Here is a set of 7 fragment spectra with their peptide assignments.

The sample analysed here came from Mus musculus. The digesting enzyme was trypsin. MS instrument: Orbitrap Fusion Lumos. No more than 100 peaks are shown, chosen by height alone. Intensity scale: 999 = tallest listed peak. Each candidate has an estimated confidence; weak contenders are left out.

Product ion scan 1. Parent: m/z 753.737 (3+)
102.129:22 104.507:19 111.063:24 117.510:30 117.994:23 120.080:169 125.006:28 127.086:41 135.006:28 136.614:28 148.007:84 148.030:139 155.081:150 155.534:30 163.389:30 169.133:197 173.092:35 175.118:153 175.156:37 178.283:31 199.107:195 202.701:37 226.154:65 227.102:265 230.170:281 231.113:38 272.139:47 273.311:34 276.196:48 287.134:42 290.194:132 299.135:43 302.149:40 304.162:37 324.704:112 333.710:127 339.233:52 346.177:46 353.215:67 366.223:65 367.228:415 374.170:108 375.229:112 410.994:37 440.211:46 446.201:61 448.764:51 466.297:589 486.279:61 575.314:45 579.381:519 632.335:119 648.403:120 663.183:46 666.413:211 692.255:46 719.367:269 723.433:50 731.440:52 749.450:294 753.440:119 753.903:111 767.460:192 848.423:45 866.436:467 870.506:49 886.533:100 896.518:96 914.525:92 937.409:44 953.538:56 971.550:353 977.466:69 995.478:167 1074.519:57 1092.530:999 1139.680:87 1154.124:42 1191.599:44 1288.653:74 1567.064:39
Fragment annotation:
120.080 → immonium F
127.086 → int GP-CO
155.081 → int GP
173.092 → int AT
175.118 → y_1
199.107 → int PE-CO
227.102 → int PE
230.170 → cleaved tag
287.134 → y_2-NH3
290.194 → b_3++
302.149 → int FGP
304.162 → y_2
324.704 → b_4-H2O++
333.710 → b_4++
339.233 → a_1
367.228 → b_1
374.170 → int PEF
375.229 → b_5-H2O++
448.764 → b_6-H2O++
466.297 → b_2
486.279 → b_7++
575.314 → y_5
579.381 → b_3
632.335 → y_6
648.403 → b_4-H2O
666.413 → b_4
719.367 → y_7
749.450 → b_5-H2O
767.460 → b_5
848.423 → y_8-H2O
866.436 → y_8
886.533 → a_6
896.518 → b_6-H2O
914.525 → b_6
953.538 → b_7-H2O
971.550 → b_7
977.466 → y_9-H2O
995.478 → y_9
1074.519 → y_10-H2O
1092.530 → y_10
1191.599 → y_11
1288.653 → y_12
Possible identities: {"[TMT6plex]-HVLSTFGPVPEFSGATVER": "very strong, 99%"}
Formula: C100[13C]4H160N25[15N]O30
Explained intensity: 79%

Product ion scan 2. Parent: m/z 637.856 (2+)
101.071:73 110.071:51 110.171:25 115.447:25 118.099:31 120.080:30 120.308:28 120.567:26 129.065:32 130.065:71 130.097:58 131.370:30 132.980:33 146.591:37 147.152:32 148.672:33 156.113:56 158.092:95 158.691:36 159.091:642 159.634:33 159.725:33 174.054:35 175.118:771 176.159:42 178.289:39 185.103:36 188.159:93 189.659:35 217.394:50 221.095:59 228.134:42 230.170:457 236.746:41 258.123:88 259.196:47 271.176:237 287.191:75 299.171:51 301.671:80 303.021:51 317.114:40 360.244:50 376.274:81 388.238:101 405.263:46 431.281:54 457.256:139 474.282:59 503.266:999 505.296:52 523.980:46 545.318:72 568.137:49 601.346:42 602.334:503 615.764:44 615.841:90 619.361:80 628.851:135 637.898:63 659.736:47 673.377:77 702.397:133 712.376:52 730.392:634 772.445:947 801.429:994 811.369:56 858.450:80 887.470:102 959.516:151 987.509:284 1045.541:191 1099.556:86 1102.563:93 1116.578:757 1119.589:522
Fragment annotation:
101.071 → immonium Q
158.092 → y_1-NH3
159.091 → immonium W
175.118 → y_1
228.134 → int VQ
230.170 → cleaved tag
258.123 → int AW
259.196 → a_1
271.176 → y_2-NH3
287.191 → b_1
299.171 → int VQA
360.244 → a_2
388.238 → b_2
457.256 → y_3-NH3
474.282 → y_3
503.266 → b_3
545.318 → y_4
602.334 → b_4
628.851 → precursor-H2O++
673.377 → y_5
702.397 → a_5
712.376 → b_5-H2O
730.392 → b_5
772.445 → y_6
801.429 → b_6
887.470 → y_7
959.516 → a_7
987.509 → b_7
Possible identities: {"[TMT6plex]-GTDVQAWIR": "very strong, 99%"}
Formula: C54[13C]4H92N15[15N]O16
Explained intensity: 68%

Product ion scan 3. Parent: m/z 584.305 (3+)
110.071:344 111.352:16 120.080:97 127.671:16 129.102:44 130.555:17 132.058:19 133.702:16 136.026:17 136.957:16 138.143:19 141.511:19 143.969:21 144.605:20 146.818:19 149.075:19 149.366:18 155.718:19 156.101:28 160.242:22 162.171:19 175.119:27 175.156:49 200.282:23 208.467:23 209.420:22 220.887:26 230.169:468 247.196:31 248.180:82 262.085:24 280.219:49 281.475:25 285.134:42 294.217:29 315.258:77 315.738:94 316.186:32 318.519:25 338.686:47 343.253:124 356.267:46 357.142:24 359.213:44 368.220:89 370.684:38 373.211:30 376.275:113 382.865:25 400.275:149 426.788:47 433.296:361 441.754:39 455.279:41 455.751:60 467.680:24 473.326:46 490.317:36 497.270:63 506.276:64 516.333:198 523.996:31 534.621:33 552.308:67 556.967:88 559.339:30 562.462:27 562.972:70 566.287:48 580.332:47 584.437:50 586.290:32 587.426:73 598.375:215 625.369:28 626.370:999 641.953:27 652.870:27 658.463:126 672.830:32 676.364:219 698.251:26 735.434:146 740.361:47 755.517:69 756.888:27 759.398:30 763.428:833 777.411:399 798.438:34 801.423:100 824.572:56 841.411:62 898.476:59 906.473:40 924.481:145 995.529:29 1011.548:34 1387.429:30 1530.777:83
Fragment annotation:
110.071 → immonium H
120.080 → immonium F
230.169 → cleaved tag
262.085 → int TC[Carbamidomethyl]
285.134 → int HF
315.258 → a_1
338.686 → y_4-CH4SO++
343.253 → b_1
370.684 → y_4++
373.211 → b_5-H2O++
376.275 → y_1
400.275 → b_2
433.296 → y_2
455.751 → b_6++
497.270 → b_7-H2O++
506.276 → b_7++
516.333 → y_3-CH4SO
562.972 → precursor-CH4SO+++
580.332 → y_3
586.290 → b_8++
598.375 → a_4
626.370 → b_4
676.364 → y_4-CH4SO
735.434 → a_5
740.361 → y_4
763.428 → b_5
777.411 → y_5-CH4SO
841.411 → y_5
924.481 → y_6-CH4SO
1011.548 → b_7
Possible identities: {"[TMT6plex]-IGPEHFTC[Carbamidomethyl]M[Oxidation]GK[TMT6plex]": "very strong, 99%"}
Formula: C71[13C]8H125N17[15N]2O21S2
Explained intensity: 68%

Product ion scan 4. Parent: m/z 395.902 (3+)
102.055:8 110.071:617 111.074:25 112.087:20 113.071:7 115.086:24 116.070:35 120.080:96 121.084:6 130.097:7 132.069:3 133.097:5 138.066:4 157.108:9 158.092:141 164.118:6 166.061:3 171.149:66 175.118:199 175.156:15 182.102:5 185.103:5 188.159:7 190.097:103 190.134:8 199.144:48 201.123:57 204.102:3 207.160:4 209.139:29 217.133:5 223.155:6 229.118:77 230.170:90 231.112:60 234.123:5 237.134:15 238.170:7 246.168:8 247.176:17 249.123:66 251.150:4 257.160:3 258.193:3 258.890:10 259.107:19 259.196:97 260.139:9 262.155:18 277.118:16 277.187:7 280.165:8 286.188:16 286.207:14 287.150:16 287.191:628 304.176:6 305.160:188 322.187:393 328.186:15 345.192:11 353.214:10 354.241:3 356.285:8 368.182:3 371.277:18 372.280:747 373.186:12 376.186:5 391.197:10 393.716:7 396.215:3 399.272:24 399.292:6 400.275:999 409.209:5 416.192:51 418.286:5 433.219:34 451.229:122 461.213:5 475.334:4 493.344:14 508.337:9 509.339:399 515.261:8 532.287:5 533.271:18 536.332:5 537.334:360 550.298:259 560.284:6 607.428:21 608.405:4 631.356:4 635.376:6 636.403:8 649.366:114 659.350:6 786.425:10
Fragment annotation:
102.055 → immonium E
110.071 → immonium H
111.074 → immonium H isotope
112.087 → immonium R-NH3
120.080 → immonium F
121.084 → immonium F isotope
157.108 → y_1-H2O
158.092 → y_1-NH3
171.149 → int VV-CO
175.118 → y_1
199.144 → int VV
201.123 → int VE-CO
209.139 → int HV-CO
223.155 → int LH-CO
229.118 → int VE
230.170 → cleaved tag
237.134 → int HV
249.123 → int EF-CO
251.150 → int LH
259.107 → int EF-H2O
259.196 → a_1
277.118 → int EF
287.191 → b_1
304.176 → y_2-H2O
305.160 → y_2-NH3
322.187 → y_2
328.186 → int VVE
372.280 → a_2
376.186 → int VEF
393.716 → y_6++
400.275 → b_2
433.219 → y_3-H2O
451.229 → y_3
509.339 → a_3
532.287 → y_4-H2O
533.271 → y_4-NH3
537.334 → b_3
550.298 → y_4
608.405 → a_4
631.356 → y_5-H2O
636.403 → b_4
649.366 → y_5
786.425 → y_6
Possible identities: {"[TMT6plex]-GLHVVEFR": "very strong, 99%"}
Formula: C52[13C]4H89N14[15N]O13
Explained intensity: 90%

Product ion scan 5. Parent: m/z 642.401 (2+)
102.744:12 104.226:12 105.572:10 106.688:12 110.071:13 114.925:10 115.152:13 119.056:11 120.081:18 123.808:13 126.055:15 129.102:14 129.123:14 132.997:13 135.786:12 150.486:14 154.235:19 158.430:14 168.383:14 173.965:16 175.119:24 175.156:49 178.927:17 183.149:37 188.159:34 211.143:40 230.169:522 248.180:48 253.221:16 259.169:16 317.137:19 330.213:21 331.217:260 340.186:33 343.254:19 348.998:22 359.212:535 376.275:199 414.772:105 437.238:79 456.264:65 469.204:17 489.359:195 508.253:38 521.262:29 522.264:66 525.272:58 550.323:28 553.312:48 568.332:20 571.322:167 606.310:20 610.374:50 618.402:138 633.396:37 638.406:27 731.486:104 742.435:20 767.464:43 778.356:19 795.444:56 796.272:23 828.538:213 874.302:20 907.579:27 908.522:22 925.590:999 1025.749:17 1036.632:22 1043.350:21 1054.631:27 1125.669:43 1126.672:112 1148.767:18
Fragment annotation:
183.149 → int PL-CO
211.143 → int PL
230.169 → cleaved tag
331.217 → a_1
340.186 → int PLE
359.212 → b_1
376.275 → y_1
414.772 → y_5++
437.238 → int PPLE
456.264 → b_2
489.359 → y_2
550.323 → int PPLEL
553.312 → b_3
618.402 → y_3
633.396 → precursor-H2O++
731.486 → y_4
795.444 → b_5
828.538 → y_5
907.579 → y_6-H2O
908.522 → b_6
925.590 → y_6
Possible identities: {"[TMT6plex]-EPPLELK[TMT6plex]": "very strong, 99%"}
Formula: C54[13C]8H104N10[15N]2O16
Explained intensity: 72%

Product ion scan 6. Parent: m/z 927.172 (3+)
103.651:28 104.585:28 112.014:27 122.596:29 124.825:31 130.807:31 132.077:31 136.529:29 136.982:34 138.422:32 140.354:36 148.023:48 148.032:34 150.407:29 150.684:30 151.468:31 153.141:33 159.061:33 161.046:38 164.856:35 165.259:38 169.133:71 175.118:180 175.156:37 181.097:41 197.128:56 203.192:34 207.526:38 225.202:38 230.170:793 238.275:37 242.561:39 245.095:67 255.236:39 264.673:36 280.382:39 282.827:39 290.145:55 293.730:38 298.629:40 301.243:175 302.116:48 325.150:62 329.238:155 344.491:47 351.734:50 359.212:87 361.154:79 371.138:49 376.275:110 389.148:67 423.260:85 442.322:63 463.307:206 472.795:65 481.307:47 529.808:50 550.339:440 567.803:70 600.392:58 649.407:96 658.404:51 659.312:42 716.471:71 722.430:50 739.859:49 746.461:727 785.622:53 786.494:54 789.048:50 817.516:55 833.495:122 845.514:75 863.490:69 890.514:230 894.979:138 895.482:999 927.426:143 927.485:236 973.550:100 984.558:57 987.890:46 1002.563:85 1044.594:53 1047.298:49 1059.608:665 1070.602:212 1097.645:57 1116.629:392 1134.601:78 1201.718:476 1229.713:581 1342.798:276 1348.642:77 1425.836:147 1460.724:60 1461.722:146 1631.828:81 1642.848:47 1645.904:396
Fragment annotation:
169.133 → int PV-CO
197.128 → int PV
230.170 → cleaved tag
245.095 → int PM[Oxidation]
302.116 → int PM[Oxidation]G
359.212 → b_1
376.275 → y_1
389.148 → int PM[Oxidation]GS
423.260 → b_3++
463.307 → y_2
472.795 → b_4++
550.339 → y_3
567.803 → y_9++
649.407 → y_4
716.471 → b_2
722.430 → b_9++
746.461 → y_5
817.516 → a_3
833.495 → y_6
845.514 → b_3
890.514 → y_7
973.550 → y_8-CH4SO
1059.608 → b_5
1070.602 → y_9-CH4SO
1116.629 → b_6
1134.601 → y_9
1201.718 → a_7
1229.713 → b_7
1342.798 → b_8
1425.836 → b_9-H2O
1645.904 → b_11
Possible identities: {"[TMT6plex]-EK[TMT6plex]EVDGLLTSDPM[Oxidation]GSPVSSK[TMT6plex]": "very strong, 99%"}
Formula: C111[13C]12H206N25[15N]3O41S
Explained intensity: 59%

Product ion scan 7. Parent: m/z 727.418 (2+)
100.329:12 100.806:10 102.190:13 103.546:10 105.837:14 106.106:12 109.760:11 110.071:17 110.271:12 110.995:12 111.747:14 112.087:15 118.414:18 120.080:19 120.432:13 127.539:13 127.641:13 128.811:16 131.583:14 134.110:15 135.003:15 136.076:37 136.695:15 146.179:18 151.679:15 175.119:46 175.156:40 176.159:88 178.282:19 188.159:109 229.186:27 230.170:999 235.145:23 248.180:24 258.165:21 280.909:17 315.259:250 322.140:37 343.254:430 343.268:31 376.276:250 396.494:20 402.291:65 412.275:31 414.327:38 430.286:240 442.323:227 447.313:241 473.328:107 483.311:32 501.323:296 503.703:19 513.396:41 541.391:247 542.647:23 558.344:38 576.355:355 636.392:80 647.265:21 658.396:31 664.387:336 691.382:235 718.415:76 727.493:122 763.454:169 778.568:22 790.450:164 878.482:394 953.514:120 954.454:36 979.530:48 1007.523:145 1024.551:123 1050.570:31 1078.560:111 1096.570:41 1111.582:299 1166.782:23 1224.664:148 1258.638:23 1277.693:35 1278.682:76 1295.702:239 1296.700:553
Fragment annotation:
136.076 → immonium Y
230.170 → cleaved tag
315.259 → a_1
322.140 → int SAY
343.254 → b_1
376.276 → y_1
402.291 → a_2
412.275 → b_2-H2O
430.286 → b_2
447.313 → y_2
473.328 → a_3
483.311 → b_3-H2O
501.323 → b_3
558.344 → y_3-H2O
576.355 → y_3
636.392 → a_4
664.387 → b_4
691.382 → y_4
718.415 → precursor-H2O++
763.454 → b_5
790.450 → y_5
878.482 → b_6
953.514 → y_6
979.530 → a_7
1007.523 → b_7
1024.551 → y_7
1050.570 → a_8
1078.560 → b_8
1111.582 → y_8
Possible identities: {"[TMT6plex]-LSAYVDEAK[TMT6plex]": "very strong, 99%"}
Formula: C60[13C]8H110N12[15N]2O20
Explained intensity: 67%